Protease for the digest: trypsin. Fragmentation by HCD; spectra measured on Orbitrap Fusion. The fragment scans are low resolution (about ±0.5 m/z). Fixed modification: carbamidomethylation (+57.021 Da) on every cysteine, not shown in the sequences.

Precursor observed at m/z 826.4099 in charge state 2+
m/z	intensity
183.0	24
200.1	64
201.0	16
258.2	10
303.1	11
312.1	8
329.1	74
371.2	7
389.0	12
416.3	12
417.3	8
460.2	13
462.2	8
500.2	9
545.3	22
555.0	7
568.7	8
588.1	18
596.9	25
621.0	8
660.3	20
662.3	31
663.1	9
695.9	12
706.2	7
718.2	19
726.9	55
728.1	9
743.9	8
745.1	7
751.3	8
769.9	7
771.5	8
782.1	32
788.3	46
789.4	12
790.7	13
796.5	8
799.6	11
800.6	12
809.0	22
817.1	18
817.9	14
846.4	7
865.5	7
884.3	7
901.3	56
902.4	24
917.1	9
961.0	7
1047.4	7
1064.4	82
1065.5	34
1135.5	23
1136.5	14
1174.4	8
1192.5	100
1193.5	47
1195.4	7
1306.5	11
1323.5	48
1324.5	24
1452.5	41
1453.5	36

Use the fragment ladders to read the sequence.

The precursor m/z of 826.4099 at charge 2+ translates to a neutral mass of 1650.805 Da.

y-ion ladder, read starting at the C-terminus, from H2O plus a proton (19.018):
y2 303.1: +284.1 = a gap, perhaps F + H, or H + M(+15.99), or K/Q + R
y3 416.3: +113.2 = L/I
y4 545.3: +129.0 = E
y5 660.3: +115.0 = D
y6 788.3: +128.0 = K/Q
y7 901.3: +113.0 = L/I
y8 1064.4: +163.1 = Y
y9 1135.5: +71.1 = A
y10 1192.5: +57.0 = G
y11 1323.5: +131.0 = M
y12 1452.5: +129.0 = E
Mass difference, last y ion to MH+: 199.3 = a gap, perhaps A + K/Q

Take a proton (1.007) as the start and read the b series from the N-terminus:
b2 200.1: +199.1 = a gap, perhaps A + K/Q
b3 329.1: +129.0 = E
b4 460.2: +131.1 = M
b? 588.1: +127.9 = a gap, perhaps K/Q, or A + G
b? 751.3: +163.2 = Y

From these steps alone: {199.1}EMGAYL(K/Q)DEL{284.1}. L stands for leucine or isoleucine, which have the same mass.

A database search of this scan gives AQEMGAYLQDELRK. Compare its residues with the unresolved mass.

199.1 Da is AQ, whose residues add up to 199.096.
284.1 Da is RK, whose residues add up to 284.196.
Total: 1650.804 Da calculated, 1650.805 Da from the precursor.

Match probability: 0.99
Peak identities:
b2-NH3: 183.0
b2: 200.1
y2: 303.1
b3-NH3: 312.1
b3: 329.1
y3: 416.3
b4: 460.2
y4: 545.3
y9^2+: 568.7
b6: 588.1
y10^2+: 596.9
y5: 660.3
y11^2+: 662.3
y12^2+: 726.9
b7: 751.3
y6: 788.3
y6 iso1: 789.4
y13^2+: 790.7
b8-H2O: 846.4
y7-NH3: 884.3
y7: 901.3
y7 iso1: 902.4
y8-NH3: 1047.4
y8: 1064.4
y8 iso1: 1065.5
y9: 1135.5
y9 iso1: 1136.5
y10-H2O: 1174.4
y10: 1192.5
y10 iso1: 1193.5
y11-NH3: 1306.5
y11: 1323.5
y11 iso1: 1324.5
y12: 1452.5
y12 iso1: 1453.5